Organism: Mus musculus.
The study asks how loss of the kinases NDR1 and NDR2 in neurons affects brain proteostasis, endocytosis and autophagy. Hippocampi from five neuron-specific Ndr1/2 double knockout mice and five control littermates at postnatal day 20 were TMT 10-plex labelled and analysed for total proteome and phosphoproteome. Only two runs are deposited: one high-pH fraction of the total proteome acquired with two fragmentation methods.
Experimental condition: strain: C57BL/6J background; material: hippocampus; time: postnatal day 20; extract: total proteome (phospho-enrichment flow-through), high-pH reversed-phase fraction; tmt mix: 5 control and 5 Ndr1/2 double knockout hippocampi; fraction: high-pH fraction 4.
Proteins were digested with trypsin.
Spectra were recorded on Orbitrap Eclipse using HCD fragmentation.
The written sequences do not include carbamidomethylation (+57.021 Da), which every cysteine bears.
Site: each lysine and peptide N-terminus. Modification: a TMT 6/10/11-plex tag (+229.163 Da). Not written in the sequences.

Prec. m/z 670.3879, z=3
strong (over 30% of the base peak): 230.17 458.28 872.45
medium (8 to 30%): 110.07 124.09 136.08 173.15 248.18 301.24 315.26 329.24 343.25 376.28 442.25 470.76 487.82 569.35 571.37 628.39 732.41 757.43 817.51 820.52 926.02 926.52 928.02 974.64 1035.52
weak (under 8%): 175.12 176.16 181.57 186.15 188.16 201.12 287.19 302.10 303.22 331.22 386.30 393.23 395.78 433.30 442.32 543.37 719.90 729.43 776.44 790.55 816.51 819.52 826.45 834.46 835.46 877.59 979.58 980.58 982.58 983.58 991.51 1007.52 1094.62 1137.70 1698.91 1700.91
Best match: LDLGEDYPSGKK
Posterior probability: 99%
Share of listed intensity explained: 58%
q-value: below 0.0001
Protein: ATP-dependent RNA helicase DHX15 (Dhx15, O35286)
Protein positions: 7-18
Species: Mus musculus
Interpreted peaks: 136.08 (Y immonium); 230.17 (cleaved tag); 302.10 (int. GED); 315.26 (a1); 343.25 (b1); 376.28 (y1); 395.78 (y3^2+); 458.28 (b2); 487.82 (y5^2+); 543.37 (a3); 569.35 (y6^2+); 571.37 (b3); 628.39 (b4); 719.90 (y9^2+); 729.43 (a5); 757.43 (b5); 776.44 (y10^2+); 790.55 (y3); 872.45 (b6); 877.59 (y4); 974.64 (y5); 1007.52 (a7); 1035.52 (b7); 1137.70 (y6)